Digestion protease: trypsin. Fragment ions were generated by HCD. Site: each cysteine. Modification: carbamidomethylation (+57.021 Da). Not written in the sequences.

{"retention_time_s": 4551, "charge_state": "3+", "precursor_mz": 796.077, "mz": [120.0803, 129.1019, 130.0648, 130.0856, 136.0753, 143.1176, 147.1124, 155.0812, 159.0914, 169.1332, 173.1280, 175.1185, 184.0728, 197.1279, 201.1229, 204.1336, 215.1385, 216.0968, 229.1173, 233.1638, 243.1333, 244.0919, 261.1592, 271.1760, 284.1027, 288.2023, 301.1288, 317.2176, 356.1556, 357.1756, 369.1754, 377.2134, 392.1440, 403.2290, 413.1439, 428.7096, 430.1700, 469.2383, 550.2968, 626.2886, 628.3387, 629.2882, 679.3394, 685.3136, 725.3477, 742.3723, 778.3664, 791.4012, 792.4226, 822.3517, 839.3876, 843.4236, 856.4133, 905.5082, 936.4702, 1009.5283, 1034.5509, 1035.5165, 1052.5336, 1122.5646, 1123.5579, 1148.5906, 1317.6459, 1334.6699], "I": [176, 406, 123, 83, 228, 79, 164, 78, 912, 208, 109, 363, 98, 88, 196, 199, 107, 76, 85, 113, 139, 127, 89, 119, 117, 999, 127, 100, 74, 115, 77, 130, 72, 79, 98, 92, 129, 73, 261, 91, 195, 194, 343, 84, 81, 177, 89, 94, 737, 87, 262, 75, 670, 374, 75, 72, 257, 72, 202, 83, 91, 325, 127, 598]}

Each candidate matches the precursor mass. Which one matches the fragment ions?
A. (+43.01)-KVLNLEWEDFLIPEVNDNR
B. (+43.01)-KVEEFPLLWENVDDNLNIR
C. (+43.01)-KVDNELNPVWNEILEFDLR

(C)
Count the b and y ions that match: 3 for A, 3 for B and 16 for C.

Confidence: 99%
Annotation: {"imm F": 120.0803, "imm W": 159.0914, "int. PV-CO": 169.1332, "y1": 175.1185, "int. PV": 197.1279, "int. DL-CO": 201.1229, "int. EL-CO": 215.1385, "int. NE-CO": 216.0968, "int. DL": 229.1173, "int. EL": 243.1333, "int. NE": 244.0919, "b2": 271.1760, "y2": 288.2023, "int. WN": 301.1288, "int. NEL": 357.1756, "b3-NH3": 369.1754, "int. EFD": 392.1440, "y3": 403.2290, "b7²⁺": 428.7096, "int. WNE": 430.1700, "y4": 550.2968, "int. PVWNE": 626.2886, "b5": 629.2882, "y5": 679.3394, "b6-NH3": 725.3477, "b6": 742.3723, "y6": 792.4226, "b7-NH3": 839.3876, "b7": 856.4133, "y7": 905.5082, "y8": 1034.5509, "b9-NH3": 1035.5165, "b9": 1052.5336, "y9": 1148.5906, "y10-NH3": 1317.6459, "y10": 1334.6699}